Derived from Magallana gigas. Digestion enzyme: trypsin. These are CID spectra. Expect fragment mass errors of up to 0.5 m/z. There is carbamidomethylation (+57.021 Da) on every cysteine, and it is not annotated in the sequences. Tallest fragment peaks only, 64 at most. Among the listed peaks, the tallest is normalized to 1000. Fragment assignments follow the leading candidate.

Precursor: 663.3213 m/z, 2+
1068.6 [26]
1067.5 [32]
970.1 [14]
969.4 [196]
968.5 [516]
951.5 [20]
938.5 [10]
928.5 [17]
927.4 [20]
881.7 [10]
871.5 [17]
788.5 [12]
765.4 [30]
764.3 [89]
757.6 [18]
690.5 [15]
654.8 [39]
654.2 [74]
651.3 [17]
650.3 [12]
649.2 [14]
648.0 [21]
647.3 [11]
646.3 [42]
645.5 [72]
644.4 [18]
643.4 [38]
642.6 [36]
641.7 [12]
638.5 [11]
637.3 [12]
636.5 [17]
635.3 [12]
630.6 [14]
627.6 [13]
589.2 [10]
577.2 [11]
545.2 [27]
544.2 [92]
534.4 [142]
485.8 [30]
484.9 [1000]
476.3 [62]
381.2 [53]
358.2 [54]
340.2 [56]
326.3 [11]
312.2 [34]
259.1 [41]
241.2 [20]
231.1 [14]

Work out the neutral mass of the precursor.
The value is 1324.628 Da, the product of (m/z − 1.00728) and 2.

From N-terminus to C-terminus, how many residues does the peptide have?
Its length is 11 residues.

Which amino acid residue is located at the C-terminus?
Lysine (K)

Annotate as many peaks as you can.
381.2 (y3), 544.2 (y4), 643.4 (y5), 968.5 (y8), 484.9 (y8²⁺), 1067.5 (y9), 534.4 (y9²⁺), 259.1 (b2), 358.2 (b3), 951.5 (y8-NH3), 241.2 (b2-H2O), 340.2 (b3-H2O), 764.3 (b7-H2O), 927.4 (b8-H2O), 545.2 (y4 iso1), 644.4 (y5 iso1), 969.4 (y8 iso1), 1068.6 (y9 iso1)

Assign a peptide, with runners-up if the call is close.
EEVPNNVYSFK (confidence 99%)

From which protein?
Uncharacterized protein (A0A8W8M1D6), residues 439 to 449; the same sequence is also encoded elsewhere (other genes: 4).

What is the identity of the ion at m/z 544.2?
That's y4 at m/z 544.2, in other words the last 4 residues (YSFK), charge 1+.

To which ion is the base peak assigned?
At m/z 484.9: y8²⁺, corresponding to the last 8 residues (PNNVYSFK), charge 2+.

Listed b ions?
b2 and b3.